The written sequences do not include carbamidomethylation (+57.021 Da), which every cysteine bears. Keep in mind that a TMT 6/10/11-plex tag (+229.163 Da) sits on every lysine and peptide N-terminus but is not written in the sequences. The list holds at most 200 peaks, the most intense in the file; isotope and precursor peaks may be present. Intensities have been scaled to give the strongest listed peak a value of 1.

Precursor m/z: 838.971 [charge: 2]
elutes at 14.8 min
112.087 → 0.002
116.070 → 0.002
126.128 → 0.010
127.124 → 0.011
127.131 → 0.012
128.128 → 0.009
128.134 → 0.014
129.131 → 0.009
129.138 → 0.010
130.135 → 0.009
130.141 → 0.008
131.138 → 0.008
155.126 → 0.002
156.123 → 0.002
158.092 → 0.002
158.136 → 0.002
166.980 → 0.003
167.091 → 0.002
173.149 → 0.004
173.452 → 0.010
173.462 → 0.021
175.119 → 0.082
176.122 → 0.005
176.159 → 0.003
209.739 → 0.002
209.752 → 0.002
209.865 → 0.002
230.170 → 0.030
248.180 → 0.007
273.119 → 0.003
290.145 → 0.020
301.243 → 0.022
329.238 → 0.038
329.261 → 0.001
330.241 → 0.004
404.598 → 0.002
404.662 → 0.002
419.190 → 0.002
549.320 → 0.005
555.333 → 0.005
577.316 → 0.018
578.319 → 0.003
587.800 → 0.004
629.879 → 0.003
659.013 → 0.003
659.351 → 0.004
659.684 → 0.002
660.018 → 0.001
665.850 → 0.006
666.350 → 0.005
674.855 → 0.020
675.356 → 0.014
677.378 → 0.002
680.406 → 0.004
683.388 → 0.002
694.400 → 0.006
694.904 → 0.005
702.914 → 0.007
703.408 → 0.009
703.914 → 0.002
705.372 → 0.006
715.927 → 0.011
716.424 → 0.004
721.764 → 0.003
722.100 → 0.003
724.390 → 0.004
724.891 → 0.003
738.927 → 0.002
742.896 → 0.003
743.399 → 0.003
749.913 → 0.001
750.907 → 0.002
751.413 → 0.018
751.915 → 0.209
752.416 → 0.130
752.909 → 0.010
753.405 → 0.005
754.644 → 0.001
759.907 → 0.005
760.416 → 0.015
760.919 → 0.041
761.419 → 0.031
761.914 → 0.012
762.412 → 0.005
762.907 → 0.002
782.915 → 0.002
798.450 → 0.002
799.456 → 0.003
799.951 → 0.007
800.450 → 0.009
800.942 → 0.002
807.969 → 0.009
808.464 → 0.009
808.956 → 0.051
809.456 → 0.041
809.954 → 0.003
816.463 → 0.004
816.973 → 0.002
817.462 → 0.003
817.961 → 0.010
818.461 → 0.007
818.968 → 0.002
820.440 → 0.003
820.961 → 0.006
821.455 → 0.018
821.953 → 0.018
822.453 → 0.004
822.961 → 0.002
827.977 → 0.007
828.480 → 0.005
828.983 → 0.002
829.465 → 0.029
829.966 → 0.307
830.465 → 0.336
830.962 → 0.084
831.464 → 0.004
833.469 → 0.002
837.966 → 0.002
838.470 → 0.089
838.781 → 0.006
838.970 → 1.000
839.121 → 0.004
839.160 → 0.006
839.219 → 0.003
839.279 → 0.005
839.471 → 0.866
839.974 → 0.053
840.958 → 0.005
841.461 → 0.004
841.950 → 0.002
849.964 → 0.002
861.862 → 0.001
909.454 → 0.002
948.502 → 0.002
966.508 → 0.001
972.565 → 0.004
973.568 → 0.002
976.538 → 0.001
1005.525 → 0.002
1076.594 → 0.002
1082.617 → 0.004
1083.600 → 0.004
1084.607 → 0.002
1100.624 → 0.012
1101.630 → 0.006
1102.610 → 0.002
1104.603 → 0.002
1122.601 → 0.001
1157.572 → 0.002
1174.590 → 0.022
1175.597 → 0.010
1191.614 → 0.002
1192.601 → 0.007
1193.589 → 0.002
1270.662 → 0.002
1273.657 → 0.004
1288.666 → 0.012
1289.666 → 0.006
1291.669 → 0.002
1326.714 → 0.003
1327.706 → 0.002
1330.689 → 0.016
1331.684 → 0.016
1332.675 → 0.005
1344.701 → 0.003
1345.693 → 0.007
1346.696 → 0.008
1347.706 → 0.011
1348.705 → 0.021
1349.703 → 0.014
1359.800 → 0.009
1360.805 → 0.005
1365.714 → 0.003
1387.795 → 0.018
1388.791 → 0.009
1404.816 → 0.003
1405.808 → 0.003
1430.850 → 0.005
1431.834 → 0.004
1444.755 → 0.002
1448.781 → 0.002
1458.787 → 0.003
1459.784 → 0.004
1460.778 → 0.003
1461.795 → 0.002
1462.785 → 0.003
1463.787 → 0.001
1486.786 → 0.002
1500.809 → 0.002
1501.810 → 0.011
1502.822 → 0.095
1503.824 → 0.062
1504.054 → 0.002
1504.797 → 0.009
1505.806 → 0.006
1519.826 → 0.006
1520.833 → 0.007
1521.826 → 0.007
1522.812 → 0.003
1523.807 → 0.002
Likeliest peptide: VPEQPVKEDR, carrying a sodium ion in place of a proton (+21.982 Da) at an undetermined site (very likely)
From protein: A-kinase anchor protein 3 (AKAP3, O75969); Protein positions: 617-626
Annotation:
175.12: y1
290.15: y2
419.19: y3
972.57: y6
1100.62: y7
1348.71: y9
674.86: y9^2
329.24: b1
577.32: b3
705.37: b4
629.88: b7^2
1387.80: b8
694.40: b8^2
1502.82: b9
751.92: b9^2
158.09: y1-NH3
273.12: y2-NH3
1082.62: y7-H2O
1083.60: y7-NH3
1330.69: y9-H2O
1331.68: y9-NH3
665.85: y9-H2O^2
301.24: a1
549.32: a3
677.38: a4
1359.80: a8
829.97: parent-H2O^2
838.97: parent^2
798.45: int(PVKED)
112.09: imm(R-NH3)
230.17: tag ion
126.13: tag reporter
127.12: tag reporter
127.13: tag reporter
128.13: tag reporter
128.13: tag reporter
129.13: tag reporter
129.14: tag reporter
130.14: tag reporter
130.14: tag reporter
131.14: tag reporter
176.12: y1 isotope
330.24: b1 isotope
578.32: b3 isotope
666.35: y9-H2O^2 isotope
675.36: y9^2 isotope
694.90: b8^2 isotope
752.42: b9^2 isotope
830.47: parent-H2O^2 isotope
830.96: parent-H2O^2 2nd isotope
831.46: parent-H2O^2 3rd isotope
973.57: y6 isotope
1084.61: y7-NH3 isotope
1101.63: y7 isotope
1349.70: y9 isotope
1360.81: a8 isotope
1388.79: b8 isotope
1503.82: b9 isotope

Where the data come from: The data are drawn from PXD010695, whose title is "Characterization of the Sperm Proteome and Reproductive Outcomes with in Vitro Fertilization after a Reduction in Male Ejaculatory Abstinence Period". Origin (species): Homo sapiens. The sample: material: sperm from semen; clinical group: normal. Digestion of the proteins employed trypsin. Setup: Orbitrap Fusion, HCD.